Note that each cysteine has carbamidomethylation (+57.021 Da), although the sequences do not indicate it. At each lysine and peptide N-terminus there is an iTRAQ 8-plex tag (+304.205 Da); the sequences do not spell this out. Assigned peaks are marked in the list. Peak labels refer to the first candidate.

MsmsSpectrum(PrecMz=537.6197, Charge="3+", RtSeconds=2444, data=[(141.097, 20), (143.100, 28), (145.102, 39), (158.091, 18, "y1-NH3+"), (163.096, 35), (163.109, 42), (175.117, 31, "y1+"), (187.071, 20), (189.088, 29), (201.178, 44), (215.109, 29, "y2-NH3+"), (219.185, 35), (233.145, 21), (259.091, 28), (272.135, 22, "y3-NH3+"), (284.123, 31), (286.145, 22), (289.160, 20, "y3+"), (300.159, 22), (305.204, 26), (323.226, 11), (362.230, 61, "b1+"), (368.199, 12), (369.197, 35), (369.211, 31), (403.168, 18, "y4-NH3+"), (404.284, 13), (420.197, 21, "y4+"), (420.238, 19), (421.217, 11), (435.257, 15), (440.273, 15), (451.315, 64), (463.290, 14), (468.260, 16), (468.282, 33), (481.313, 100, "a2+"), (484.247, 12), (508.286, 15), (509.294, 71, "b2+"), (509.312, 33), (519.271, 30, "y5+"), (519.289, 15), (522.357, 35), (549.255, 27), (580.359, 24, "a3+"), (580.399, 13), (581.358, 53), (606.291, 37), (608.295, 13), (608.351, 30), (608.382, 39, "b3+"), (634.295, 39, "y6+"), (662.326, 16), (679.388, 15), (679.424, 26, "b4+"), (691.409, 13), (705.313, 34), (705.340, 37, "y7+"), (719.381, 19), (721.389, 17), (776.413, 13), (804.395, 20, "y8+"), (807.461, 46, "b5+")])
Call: GFVAQVADVMGGR - secure
Chemical formula: C63[13C]7H115N20[15N]O20S; Explained intensity: 36%; Cleavages seen: 11 of 12; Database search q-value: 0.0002

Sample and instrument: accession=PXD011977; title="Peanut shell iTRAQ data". The sample was prepared from Arachis hypogaea. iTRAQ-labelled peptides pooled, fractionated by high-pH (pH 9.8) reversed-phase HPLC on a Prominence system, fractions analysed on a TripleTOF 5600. Experimental condition: run type: fraction series; material: shell; extract: high-pH reversed-phase peptide fraction; itraq channels: mixed treatment conditions. The digest was prepared with trypsin. Instrument for these spectra: TripleTOF 5600.